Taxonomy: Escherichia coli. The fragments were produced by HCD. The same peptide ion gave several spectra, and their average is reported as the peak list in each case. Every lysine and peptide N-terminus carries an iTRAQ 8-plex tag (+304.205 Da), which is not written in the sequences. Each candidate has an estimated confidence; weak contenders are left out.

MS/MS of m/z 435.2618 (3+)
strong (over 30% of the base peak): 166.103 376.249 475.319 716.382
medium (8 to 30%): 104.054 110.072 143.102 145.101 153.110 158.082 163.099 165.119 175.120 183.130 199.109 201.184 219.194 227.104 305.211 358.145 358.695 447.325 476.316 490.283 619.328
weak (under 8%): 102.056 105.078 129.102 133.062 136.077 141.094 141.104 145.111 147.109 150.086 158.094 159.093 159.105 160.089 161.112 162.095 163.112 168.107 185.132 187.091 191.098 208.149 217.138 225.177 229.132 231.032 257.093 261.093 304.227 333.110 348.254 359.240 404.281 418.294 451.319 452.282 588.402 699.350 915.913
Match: AVLPEMIAR
Chance of being right: 0.99
Molecular formula: C51[13C]7H102N15[15N]O15S
Calculated monoisotopic mass: 1302.7636 Da
Share of listed intensity explained: 58%
Cleavages seen: 7 of 8
Protein match: Oxidoreductase UcpA (ucpA, P37440)
Position in protein: 123-131
Protein's organism: Escherichia coli
Residues the ladder does not order: I7-A8
Peaks accounted for:
102.056	E immonium
104.054	M immonium
158.094	y1-NH3
175.120	y1
185.132	IA internal
199.109	PE-CO internal
227.104	PE internal
229.132	y2-NH3
261.093	EM internal
305.211	cleaved tag
348.254	a1
358.145	PEM internal
358.695	y6++
359.240	y3
376.249	b1
447.325	a2
475.319	b2
476.316	b2 13C
490.283	y4
588.402	b3
619.328	y5
699.350	y6-NH3
716.382	y6